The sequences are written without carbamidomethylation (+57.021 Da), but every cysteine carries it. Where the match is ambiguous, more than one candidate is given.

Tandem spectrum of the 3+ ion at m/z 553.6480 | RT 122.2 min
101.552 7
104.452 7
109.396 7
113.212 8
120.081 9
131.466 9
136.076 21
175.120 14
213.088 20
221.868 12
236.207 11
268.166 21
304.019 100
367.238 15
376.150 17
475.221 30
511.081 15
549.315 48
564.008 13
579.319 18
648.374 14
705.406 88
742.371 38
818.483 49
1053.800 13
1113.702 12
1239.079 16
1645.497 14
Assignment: VPAVPDYVLGVFNLR
Conf.: confident, 99%
Modified residues: none
Chemical formula: C79H123N19O20
Intensity explained: 62%
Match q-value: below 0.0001
Source protein: CheW-like protein (cheW, A0AAI8MQ25)
Residues: 59-73
Precursor neutral mass: 1657.922 Da
Order not shown by the fragments: V1-A3, P5-D6, F12-L14
Peak annotations: 705.41 [y6]; 818.48 [y7]; 549.32 [y4]; 742.37 [b7]; 475.22 [int(VPDY)]; 136.08 [immonium Y]; 268.17 [b3]; 213.09 [int(PD)]; 579.32 [b6]; 376.15 [int(PDY)]; 367.24 [b4]; 175.12 [y1]; 648.37 [y5]; 120.08 [immonium F]

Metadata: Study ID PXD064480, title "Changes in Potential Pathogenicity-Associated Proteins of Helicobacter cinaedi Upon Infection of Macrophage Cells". The sample was taken from Helicobacter cinaedi CCUG 18818 = ATCC BAA-847. Recorded for this sample: strain: ATCC BAA-847. Digestion was done with trypsin. Analysis was carried out on Q Exactive HF.